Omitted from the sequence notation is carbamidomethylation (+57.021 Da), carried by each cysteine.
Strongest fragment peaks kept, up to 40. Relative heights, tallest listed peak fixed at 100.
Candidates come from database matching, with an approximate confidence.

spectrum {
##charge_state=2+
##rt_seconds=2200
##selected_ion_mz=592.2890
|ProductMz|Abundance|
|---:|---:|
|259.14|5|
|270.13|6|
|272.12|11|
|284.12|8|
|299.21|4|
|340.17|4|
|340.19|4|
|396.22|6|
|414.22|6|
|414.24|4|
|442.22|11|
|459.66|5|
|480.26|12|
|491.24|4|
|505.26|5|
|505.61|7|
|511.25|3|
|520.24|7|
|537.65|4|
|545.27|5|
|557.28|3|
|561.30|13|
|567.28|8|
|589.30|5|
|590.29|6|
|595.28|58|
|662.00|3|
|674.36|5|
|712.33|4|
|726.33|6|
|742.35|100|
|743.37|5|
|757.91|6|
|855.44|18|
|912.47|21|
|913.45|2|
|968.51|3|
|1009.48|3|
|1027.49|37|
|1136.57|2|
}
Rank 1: GVDGLFDSFAR (confident)
Modified residues: none | Molecular formula: C53H78N14O17 | Precursor mass error: -2.9 ppm | Explained intensity: 65% | Bond coverage: 6 of 10 | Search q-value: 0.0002 | Residues whose order the peaks leave open: G1-V2, S8-R11
Explained peaks: 480.26 y4, 595.28 y5, 742.35 y6, 855.44 y7, 912.47 y8, 1027.49 y9, 272.12 b3, 442.22 b5, 589.30 b6, 1009.48 y9-H2O, 414.24 a5

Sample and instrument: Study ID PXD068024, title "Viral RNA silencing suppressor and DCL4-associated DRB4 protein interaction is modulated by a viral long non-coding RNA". Sampled organism(s): Nicotiana benthamiana. Experimental condition: material: leaf; treatment: TurboID-EYFP-p14 (bait); extract: streptavidin enrichment of biotinylated proteins; dose: 200 µM biotin; time: 40 h post-infiltration plus 6 h biotin; method: timsTOF Pro 2, DDA. Protease for the digest: trypsin.